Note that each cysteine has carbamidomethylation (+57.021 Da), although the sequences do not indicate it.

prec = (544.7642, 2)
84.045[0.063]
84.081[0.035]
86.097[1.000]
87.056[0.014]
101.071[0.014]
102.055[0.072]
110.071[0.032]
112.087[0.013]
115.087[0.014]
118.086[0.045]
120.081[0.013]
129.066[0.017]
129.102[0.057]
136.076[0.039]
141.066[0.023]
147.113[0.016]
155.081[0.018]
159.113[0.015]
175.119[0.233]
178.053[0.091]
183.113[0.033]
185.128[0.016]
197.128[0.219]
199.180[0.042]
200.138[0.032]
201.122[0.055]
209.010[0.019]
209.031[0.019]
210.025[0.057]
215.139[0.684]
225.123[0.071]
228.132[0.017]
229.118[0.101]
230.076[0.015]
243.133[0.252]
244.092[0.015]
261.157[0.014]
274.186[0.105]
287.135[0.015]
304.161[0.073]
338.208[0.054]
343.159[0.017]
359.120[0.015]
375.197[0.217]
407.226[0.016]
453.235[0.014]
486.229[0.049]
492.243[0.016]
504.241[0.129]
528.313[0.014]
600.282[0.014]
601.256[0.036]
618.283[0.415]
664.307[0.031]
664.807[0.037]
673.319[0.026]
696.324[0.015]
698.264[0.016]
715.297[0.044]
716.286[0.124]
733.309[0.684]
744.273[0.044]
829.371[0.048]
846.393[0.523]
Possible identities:
#1 ELLDNEAER: 0.99
Formula: C44H73N13O19; Share of listed intensity explained: 81%; Backbone bonds with an ion: 7 of 8; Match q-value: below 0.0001; Protein: Cell division protein DivIVA (RAM_41685, A0A9R0P5S6); Species: Amycolatopsis mediterranei; Observed mass: 1087.514 Da
Assignments: y1 = 175.119, y2 = 304.161, y3 = 375.197, y4 = 504.241, y5 = 618.283, y6 = 733.309, y7 = 846.393, b2 = 243.133, y2-NH3 = 287.135, y4-H2O = 486.229, y5-NH3 = 601.256, y6-H2O = 715.297, y6-NH3 = 716.286, y7-NH3 = 829.371, b2-H2O = 225.123, b3-H2O = 338.208, b4-H2O = 453.235, b6-H2O = 696.324, a1 = 102.055, a2 = 215.139, internal LD-CO = 201.122, internal LD = 229.118, internal DN = 230.076, internal NE = 244.092, internal LDN = 343.159, internal DNE = 359.120, immonium E-H2O = 84.045, immonium L/I = 86.097, immonium N = 87.056, immonium R-NH3 = 112.087

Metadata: Source organism: Amycolatopsis mediterranei S699. Conditions of this sample: material: cells. Enzyme: trypsin. What were the spectra measured on? Q Exactive.